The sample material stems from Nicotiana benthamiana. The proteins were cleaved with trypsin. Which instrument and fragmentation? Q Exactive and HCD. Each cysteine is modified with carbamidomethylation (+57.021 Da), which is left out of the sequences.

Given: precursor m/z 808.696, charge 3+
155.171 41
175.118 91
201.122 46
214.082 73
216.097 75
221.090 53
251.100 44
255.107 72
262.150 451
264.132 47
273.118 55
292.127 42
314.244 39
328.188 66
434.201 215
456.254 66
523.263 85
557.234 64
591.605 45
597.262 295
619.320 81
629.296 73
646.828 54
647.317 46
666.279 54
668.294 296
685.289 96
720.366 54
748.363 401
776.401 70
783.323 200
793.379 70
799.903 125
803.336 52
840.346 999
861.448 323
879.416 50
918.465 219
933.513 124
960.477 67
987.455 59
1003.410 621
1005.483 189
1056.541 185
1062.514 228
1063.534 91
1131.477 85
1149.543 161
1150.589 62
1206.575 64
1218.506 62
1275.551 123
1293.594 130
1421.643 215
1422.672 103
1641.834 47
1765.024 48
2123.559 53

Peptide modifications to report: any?
No modifications to list.

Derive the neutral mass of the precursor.
2423.066 Da [(m/z − 1.00728) × 3].

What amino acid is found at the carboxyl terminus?
Arginine, symbol R.

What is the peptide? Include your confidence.
ARLDYELGSGSGSQYGDAYGDSR 99%

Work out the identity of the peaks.
840.35 [y8] | 1003.41 [y9] | 262.15 [y2] | 748.36 [b6] | 861.45 [b7] | 668.29 [y6] | 597.26 [y5] | 1062.51 [b10] | 918.47 [b8] | 1421.64 [b14] | 434.20 [y4] | 783.32 [y7] | 1005.48 [b9] | 1149.54 [b11] | 1293.59 [b13] | 175.12 [y1] | 1131.48 [y10] | 619.32 [b5] | 216.10 [internal SQ] | 255.11 [internal GSQ-18] | 456.25 [b4] | 1206.58 [b12] | 557.23 [y10-18(2+)] | 1218.51 [y11] | 273.12 [internal GSQ] | 720.37 [a6] | 221.09 [internal YG] | 264.13 [internal QY-28] | 647.32 [b13(2+)] | 292.13 [internal QY]